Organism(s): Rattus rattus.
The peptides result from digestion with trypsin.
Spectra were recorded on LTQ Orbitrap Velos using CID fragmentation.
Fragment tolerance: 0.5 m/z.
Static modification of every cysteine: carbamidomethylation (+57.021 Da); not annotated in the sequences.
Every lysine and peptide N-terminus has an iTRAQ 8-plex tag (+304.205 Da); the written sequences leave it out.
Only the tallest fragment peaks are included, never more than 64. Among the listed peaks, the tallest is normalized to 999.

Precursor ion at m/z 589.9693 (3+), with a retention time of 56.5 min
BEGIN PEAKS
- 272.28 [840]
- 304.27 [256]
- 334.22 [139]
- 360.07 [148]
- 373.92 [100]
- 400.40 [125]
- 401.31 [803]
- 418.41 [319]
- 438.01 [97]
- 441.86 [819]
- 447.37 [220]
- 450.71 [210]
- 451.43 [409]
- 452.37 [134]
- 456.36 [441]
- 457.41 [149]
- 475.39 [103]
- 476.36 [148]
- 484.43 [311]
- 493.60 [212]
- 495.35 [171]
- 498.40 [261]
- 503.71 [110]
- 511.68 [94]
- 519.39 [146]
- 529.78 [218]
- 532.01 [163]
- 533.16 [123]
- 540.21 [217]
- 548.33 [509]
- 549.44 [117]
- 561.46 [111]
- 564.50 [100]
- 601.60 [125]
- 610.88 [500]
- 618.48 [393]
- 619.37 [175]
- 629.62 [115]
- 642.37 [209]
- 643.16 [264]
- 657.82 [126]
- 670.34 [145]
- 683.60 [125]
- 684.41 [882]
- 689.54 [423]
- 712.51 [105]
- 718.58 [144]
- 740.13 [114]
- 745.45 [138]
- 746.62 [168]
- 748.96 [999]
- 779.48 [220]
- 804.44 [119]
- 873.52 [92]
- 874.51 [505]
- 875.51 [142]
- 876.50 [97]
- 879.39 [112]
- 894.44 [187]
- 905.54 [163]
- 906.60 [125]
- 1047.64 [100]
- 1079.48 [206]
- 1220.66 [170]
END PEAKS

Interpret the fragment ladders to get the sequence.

The precursor has m/z 589.9693 and charge 3+, which gives a neutral mass of 1766.886 Da.

The y ladder begins at 19.018 (water plus a proton) and is read from the C-terminus:
y2 272.28: +253.26 = perhaps P + R (order unknown)
y3 401.31: +129.03 = E
y4 548.33: +147.02 = F
y5 619.37: +71.04 = A
y6 779.48: +160.11 = C(+57.02)
y7 894.44: +114.96 = D
y9 1079.48: +185.04 = perhaps A + N, or G + Q (order unknown)
Going from the last y ion to the whole peptide (MH+): 688.41 = a gap, left open

b series, N-terminal residue first, counted from a proton (1.007):
b1 418.41: +417.40 = L/I with the terminal +304.21
b2 519.39: +100.98 = T
b3 618.48: +99.09 = V
b4 689.54: +71.06 = A
b5 746.62: +57.08 = G
b6 874.51: +127.89 = Q
b? 1220.66: +346.15 = perhaps C(+57.02) + W (order unknown)

Together the steps give LTVAGQDCAFE<253.26>, with each open stretch written as its mass. I and L are not distinguished.

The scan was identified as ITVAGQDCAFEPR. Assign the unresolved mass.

PR weighs 253.154, for the gap of 253.26.
Calculated mass 1766.893 Da; observed 1766.886 Da.

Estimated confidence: 99%
Ion assignments: 272.28 [y2], 401.31 [y3], 418.41 [b1], 438.01 [b6 2+], 495.35 [b7 2+], 511.68 [y8 2+], 519.39 [b2], 540.21 [y9 2+], 548.33 [y4], 549.44 [y4 isotope], 610.88 [b9 2+], 618.48 [b3], 619.37 [y5], 684.41 [b10 2+], 689.54 [b4], 718.58 [a5], 740.13 [b11-H2O 2+], 746.62 [b5], 748.96 [b11 2+], 779.48 [y6], 874.51 [b6], 875.51 [b6 isotope], 894.44 [y7], 1079.48 [y9], 1220.66 [b9]